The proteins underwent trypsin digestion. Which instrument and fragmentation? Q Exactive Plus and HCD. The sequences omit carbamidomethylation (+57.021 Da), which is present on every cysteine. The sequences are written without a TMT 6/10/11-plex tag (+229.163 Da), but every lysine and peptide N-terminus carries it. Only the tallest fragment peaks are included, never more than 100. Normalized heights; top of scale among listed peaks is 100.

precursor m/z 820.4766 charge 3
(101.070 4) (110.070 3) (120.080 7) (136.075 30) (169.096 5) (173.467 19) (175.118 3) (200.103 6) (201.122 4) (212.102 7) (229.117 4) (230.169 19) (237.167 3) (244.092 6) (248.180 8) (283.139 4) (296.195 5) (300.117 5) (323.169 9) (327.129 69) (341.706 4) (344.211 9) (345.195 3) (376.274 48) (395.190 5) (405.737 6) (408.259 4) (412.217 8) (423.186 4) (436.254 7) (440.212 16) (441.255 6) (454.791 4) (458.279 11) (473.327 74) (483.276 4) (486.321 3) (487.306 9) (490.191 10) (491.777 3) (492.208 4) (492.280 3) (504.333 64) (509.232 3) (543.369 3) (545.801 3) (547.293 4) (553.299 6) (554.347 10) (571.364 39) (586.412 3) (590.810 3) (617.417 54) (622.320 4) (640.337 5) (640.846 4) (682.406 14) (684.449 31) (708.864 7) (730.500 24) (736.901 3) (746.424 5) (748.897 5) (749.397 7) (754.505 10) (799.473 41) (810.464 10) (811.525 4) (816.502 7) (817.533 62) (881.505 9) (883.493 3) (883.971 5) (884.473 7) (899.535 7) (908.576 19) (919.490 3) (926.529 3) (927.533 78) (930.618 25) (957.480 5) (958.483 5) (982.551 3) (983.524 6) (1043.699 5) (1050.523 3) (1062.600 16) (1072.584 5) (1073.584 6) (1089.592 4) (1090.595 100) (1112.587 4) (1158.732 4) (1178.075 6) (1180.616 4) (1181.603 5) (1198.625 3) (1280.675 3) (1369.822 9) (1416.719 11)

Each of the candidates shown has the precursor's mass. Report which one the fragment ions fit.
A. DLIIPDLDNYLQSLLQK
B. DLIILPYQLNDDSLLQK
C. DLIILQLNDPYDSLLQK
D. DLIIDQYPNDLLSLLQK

D, sequence DLIIDQYPNDLLSLLQK. b and y ion matches: 9 for A, 9 for B, 9 for C and 17 for D.

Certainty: 99%
Ions assigned:
y1: 376.274
y2: 504.333
y3: 617.417
y4: 730.500
y5: 817.533
y6: 930.618
y7: 1043.699
y8: 1158.732
y10: 1369.822
b1: 345.195
b2: 458.279
b3: 571.364
b4: 684.449
b5: 799.473
b6: 927.533
b7: 1090.595
b10: 1416.719
y2-H2O: 486.321
y2-NH3: 487.306
b7-H2O: 1072.584
a3: 543.369
a6: 899.535
a7: 1062.600
internal LS: 201.122
internal PN: 212.102
internal ID: 229.117
internal DQ: 244.092
internal PND: 327.129
internal PNDL: 440.212
internal YPND: 490.191
internal PNDLL: 553.299
immonium Q: 101.070
immonium Y: 136.075
tag ion: 230.169
b7-H2O 13C: 1073.584